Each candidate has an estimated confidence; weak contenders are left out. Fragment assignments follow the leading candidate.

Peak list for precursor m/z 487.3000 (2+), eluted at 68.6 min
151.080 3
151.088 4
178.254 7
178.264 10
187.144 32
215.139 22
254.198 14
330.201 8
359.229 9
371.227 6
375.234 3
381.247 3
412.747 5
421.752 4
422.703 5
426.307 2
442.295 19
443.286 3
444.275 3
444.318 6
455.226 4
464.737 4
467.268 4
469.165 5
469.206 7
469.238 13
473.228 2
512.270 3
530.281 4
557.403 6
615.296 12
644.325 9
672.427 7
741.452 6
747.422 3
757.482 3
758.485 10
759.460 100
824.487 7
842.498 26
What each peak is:
* 444.318 = y4
* 557.403 = y5
* 672.427 = y6
* 759.460 = y7
* 215.139 = b2
* 530.281 = b5
* 842.498 = b8
* 421.752 = b8(2+)
* 426.307 = y4-18
* 741.452 = y7-18
* 371.227 = y7-18(2+)
* 512.270 = b5-18
* 824.487 = b8-18
* 412.747 = b8-18(2+)
* 187.144 = a2
Matches:
1) TLSDIKALI | confident
Elemental formula: C44H80N10O14; Theoretical neutral mass: 972.5855 Da; Precursor mass error: -0.1 ppm; Cleavages seen: 5 of 8; Organism: Homo sapiens; Order taken from the database: T1-L2, K6-L8

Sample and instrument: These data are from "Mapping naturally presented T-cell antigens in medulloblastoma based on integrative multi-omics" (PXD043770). organism=Homo sapiens. Sample conditions: material: brain tumor tissue; clinical group: medulloblastoma; extract: HLA class I immunoprecipitation (W6/32). These peptides were analyzed without prior protease digestion. The instrument was Orbitrap Fusion Lumos, and the fragmentation method was CID.